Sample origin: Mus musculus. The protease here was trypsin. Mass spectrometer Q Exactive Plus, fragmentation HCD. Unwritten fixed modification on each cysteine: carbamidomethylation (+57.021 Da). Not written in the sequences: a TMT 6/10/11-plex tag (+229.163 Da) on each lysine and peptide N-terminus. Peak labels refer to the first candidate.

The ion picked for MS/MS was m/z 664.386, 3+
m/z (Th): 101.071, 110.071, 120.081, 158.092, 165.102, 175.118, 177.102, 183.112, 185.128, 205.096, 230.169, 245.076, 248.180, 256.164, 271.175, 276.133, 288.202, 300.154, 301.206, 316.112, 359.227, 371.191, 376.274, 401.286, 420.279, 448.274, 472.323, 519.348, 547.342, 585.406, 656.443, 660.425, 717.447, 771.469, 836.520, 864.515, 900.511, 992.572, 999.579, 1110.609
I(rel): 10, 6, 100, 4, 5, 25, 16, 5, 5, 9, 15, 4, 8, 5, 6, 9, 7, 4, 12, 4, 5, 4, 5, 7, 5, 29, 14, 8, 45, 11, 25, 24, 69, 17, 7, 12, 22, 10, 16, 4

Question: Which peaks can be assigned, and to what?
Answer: 175.118 y1+, 288.202 y2+, 401.286 y3+, 472.323 y4+, 585.406 y5+, 656.443 y6+, 771.469 y7+, 900.511 y8+, 999.579 y9+, 301.206 b1+, 448.274 b2+, 547.342 b3+, 660.425 b4+, 717.447 b5+, 864.515 b6+, 992.572 b7+, 158.092 y1-NH3+, 271.175 y2-NH3+, 1110.609 y10-NH3+, 420.279 a2+, 519.348 a3+, 836.520 a6+, 177.102 internal-GF-CO, 185.128 internal-AL, 205.096 internal-GF, 245.076 internal-ED, 256.164 internal-ALA, 276.133 internal-FQ, 300.154 internal-DAL, 316.112 internal-EDA, 371.191 internal-DALA, 101.071 Q immonium, 120.081 F immonium, 230.169 tag ion

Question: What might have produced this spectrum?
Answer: AFVLGFQVEDALALIR, confident, 99%

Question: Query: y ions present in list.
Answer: y1, y2, y3, y4, y5, y6, y7, y8 and y9.